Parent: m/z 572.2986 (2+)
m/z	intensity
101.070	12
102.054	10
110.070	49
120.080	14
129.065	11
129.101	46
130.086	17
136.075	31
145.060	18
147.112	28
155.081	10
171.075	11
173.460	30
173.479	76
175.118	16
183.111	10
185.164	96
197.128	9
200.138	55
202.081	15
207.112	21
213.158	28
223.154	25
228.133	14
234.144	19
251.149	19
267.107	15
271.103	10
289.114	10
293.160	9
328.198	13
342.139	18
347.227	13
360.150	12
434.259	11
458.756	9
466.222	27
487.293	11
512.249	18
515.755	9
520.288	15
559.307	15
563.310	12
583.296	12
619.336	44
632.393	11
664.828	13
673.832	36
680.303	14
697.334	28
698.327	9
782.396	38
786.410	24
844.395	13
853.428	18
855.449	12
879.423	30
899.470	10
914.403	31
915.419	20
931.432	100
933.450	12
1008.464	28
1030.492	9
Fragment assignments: 110.070 is imm. H; 120.080 is imm. F; 129.101 is y1-H2O; 130.086 is y1-NH3; 147.112 is y1; 185.164 is a2; 213.158 is b2; 466.222 is y8^2+; 512.249 is y4; 515.755 is y9^2+; 583.296 is y5; 680.303 is y6-NH3; 697.334 is y6; 844.395 is y7; 914.403 is y8-NH3; 931.432 is y8; 1030.492 is y9
Peptide call: LVSFNANHNK
Match confidence: 99%
PTMs: none | Chemical formula: C50H78N16O15 | Theoretical neutral mass: 1142.5833 Da | Error: -0.5 ppm | Matched intensity: 38% | Bonds covered: 7 of 9 | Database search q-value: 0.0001 | Source protein: Mimecan (ROHU_013002, A0A498N7R3) | Protein positions: 123-132 | Species: Labeo rohita | Precursor neutral mass: 1142.583 Da

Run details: This sample is of Labeo rohita origin. The peptides come from proteins digested with trypsin. Spectra from Orbitrap Fusion, fragmentation method HCD.